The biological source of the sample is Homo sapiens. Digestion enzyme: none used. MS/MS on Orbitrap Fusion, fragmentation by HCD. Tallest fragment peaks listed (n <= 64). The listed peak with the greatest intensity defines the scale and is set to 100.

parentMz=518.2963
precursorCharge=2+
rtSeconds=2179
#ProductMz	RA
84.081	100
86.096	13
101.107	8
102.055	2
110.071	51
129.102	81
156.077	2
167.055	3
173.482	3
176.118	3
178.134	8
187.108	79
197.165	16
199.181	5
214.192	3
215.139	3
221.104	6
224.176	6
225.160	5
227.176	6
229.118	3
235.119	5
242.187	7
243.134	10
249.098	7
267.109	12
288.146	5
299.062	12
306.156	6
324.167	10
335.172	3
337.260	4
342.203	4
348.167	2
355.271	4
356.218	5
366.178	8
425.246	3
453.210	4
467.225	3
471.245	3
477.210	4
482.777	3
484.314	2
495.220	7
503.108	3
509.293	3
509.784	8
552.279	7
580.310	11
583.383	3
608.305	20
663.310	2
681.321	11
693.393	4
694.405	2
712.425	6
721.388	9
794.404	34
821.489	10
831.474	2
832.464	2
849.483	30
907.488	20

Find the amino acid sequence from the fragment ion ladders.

From precursor m/z 518.2963 and charge 2+, the neutral mass comes to 1034.578 Da.

y series, C-terminal end first, starting from the mass of water plus a proton (19.018):
y2 187.108: +168.090 = a gap that fits A + P (order open)
y3 324.167: +137.059 = H
y4 453.210: +129.043 = E
y5 552.279: +99.069 = V
y6 681.321: +129.042 = E
y7 794.404: +113.083 = L/I
y8 907.488: +113.084 = L/I
Intact peptide (MH+) less the final y ion: 128.10 = K

In the b series, reading runs from the N-terminus and begins at a proton (1.007):
b2 242.187: +241.180 = a gap that fits K + L/I (order open)
b3 355.271: +113.084 = L/I
b4 484.314: +129.043 = E
b5 583.383: +99.069 = V
b6 712.425: +129.042 = E
b7 849.483: +137.058 = H
Last b ion to MH+ minus water: 168.09 = a gap that fits A + P (order open)

Sequence with mass gaps: KLLEVEH<168.090>. L = Leu or Ile.

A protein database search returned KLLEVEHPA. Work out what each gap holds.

PA weighs 168.090, for the gap of 168.090.
Calculated mass 1034.576 Da; observed 1034.578 Da.

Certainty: 0.99
Explained peaks: 84.081 imm(K-NH3), 187.108 y2, 110.071 imm(H), 794.404 y7, 849.483 b7, 907.488 y8, 86.096 imm(L/I), 267.109 internal-EH, 681.321 y6, 324.167 y3, 243.134 internal-LE, 821.489 a7, 366.178 internal-VEH, 509.784 precursor-NH3++, 101.107 a1, 242.187 b2, 495.220 internal-EVEH, 249.098 internal-EH-H2O, 552.279 y5, 712.425 b6, 306.156 y3-H2O, 224.176 b2-H2O, 227.176 internal-LL, 235.119 internal-HP, 225.160 b2-NH3, 356.218 internal-LLE, 199.181 internal-LL-CO, 453.210 y4, 342.203 internal-LEV, 355.271 b3, 337.260 b3-H2O, 425.246 b7++, 229.118 internal-EV, 583.383 b5, 215.139 internal-LE-CO, 214.192 a2, 509.293 precursor-H2O++, 471.245 internal-LEVE, 663.310 y6-H2O, 832.464 b7-NH3, 102.055 imm(E), 831.474 b7-H2O, 348.167 internal-VEH-H2O, 484.314 b4